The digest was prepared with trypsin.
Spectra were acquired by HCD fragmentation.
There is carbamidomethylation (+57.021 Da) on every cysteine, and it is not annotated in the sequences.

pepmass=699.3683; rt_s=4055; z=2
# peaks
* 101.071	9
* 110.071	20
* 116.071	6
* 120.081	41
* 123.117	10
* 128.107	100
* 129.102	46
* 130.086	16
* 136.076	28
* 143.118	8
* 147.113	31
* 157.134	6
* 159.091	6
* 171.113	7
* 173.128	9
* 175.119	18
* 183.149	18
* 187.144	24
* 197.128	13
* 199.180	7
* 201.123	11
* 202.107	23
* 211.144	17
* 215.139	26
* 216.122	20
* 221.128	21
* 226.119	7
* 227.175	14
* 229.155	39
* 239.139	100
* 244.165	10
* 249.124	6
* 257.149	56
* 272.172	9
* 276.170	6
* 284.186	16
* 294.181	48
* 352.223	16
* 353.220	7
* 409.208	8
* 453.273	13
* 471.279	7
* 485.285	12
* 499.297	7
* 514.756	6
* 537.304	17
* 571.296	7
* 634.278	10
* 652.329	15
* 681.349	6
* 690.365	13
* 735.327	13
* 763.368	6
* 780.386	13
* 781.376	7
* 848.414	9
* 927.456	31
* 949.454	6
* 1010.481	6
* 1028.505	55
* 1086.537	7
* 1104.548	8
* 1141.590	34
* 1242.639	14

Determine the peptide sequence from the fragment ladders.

The 2+ precursor at m/z 699.3683 corresponds to a neutral mass of 1396.722 Da.

y ions, from the C-terminus, starting at water plus a proton (19.018):
y1 147.113: +128.095 = K
y2 294.181: +147.068 = F
y3 409.208: +115.027 = D
y4 537.304: +128.096 = K
y5 652.329: +115.025 = D
y6 780.386: +128.057 = Q
y7 927.456: +147.070 = F
y8 1028.505: +101.049 = T
y9 1141.590: +113.085 = L/I
y10 1242.639: +101.049 = T
What is left from the last y ion to MH+: 155.09 = L/I with the terminal +42.01

Beginning at a proton (1.007), read the b ions from the N-terminus:
b2 257.149: +256.142 = maybe K + Q; order not shown
b4 471.279: +214.130 = maybe L/I + T; order not shown
b ion 1104.548: +633.269 = residues left unassigned
From the last b ion up to MH+ less water: 275.17 = maybe F + K; order not shown

The peptide that matches is (ac)-ITITFQDKDFK, with a calculated mass of 1396.724 Da. Note that the steps do not separate L from I.

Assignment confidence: very likely
Fragment assignments:
m/z 101.071: imm(Q)
m/z 120.081: imm(F)
m/z 128.107: a1
m/z 129.102: y1-H2O
m/z 130.086: y1-NH3
m/z 147.113: y1
m/z 187.144: internal TI-CO
m/z 197.128: internal TI-H2O
m/z 215.139: internal TI
m/z 221.128: internal TF-CO
m/z 229.155: a2
m/z 239.139: b2-H2O
m/z 249.124: internal TF
m/z 257.149: b2
m/z 276.170: y2-H2O
m/z 294.181: y2
m/z 352.223: b3-H2O
m/z 409.208: y3
m/z 453.273: b4-H2O
m/z 471.279: b4
m/z 514.756: y8++
m/z 537.304: y4
m/z 571.296: y9++
m/z 652.329: y5
m/z 690.365: precursor-H2O++
m/z 763.368: y6-NH3
m/z 780.386: y6
m/z 927.456: y7
m/z 1028.505: y8
m/z 1086.537: b9-H2O
m/z 1104.548: b9
m/z 1141.590: y9
m/z 1242.639: y10